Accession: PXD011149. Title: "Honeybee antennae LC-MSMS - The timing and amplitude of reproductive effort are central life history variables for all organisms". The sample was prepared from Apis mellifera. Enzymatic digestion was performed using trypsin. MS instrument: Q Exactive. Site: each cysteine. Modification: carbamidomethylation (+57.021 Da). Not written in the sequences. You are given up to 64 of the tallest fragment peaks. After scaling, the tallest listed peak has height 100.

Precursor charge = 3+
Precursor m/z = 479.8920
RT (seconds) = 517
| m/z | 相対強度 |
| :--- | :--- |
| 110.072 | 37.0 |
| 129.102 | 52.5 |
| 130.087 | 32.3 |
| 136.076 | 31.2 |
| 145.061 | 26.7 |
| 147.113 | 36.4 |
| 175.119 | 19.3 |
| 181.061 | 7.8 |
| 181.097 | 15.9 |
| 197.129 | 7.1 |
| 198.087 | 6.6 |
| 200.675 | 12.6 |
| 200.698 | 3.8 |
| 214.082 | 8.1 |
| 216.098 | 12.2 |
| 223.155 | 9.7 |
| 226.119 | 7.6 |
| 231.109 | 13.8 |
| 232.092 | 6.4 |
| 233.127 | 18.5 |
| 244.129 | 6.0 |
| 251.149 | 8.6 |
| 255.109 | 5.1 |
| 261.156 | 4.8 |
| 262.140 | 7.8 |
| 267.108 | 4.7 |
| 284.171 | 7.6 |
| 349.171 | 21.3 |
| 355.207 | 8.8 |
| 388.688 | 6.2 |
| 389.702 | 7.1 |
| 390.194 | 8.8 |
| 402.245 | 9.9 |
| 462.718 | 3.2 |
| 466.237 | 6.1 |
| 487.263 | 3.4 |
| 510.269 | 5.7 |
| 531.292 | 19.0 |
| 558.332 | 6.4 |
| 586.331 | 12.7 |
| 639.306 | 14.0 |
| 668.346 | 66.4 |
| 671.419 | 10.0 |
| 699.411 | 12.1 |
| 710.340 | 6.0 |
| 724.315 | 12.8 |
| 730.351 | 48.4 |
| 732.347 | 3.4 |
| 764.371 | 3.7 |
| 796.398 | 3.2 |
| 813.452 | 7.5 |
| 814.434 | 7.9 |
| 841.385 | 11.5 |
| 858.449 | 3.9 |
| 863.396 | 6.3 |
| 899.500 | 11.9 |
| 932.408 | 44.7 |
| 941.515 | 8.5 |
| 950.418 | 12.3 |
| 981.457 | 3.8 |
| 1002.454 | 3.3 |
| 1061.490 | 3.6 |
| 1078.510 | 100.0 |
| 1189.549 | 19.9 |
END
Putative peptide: SGSQPTRPYDSDK
Est. probability: 99%
Mods: none
Elemental formula: C59H92N18O24
Calculated monoisotopic mass: 1436.6532 Da
Cleavages seen: 8 of 12
Protein match: Collagen alpha-1(I) chain (LOC552446, A0A7M7R8S8)
Protein positions: 290-302
Species: Apis mellifera
Observed mass: 1436.654 Da
Residues the ladder does not order: S1-G2, T6-R7, P8-D10
What each peak is: 129.10 [y1-H2O+], 130.09 [y1-NH3+], 136.08 [Y immonium], 145.06 [b2+], 147.11 [y1+], 214.08 [b3-H2O+], 232.09 [b3+], 244.13 [y2-H2O+], 262.14 [y2+], 349.17 [y3+], 355.21 [internal PTR], 724.32 [y6+], 730.35 [internal PTRPYD], 863.40 [y7-NH3+], 981.46 [y8+], 1061.49 [y9-NH3+], 1078.51 [y9+], 1189.55 [y10-NH3+]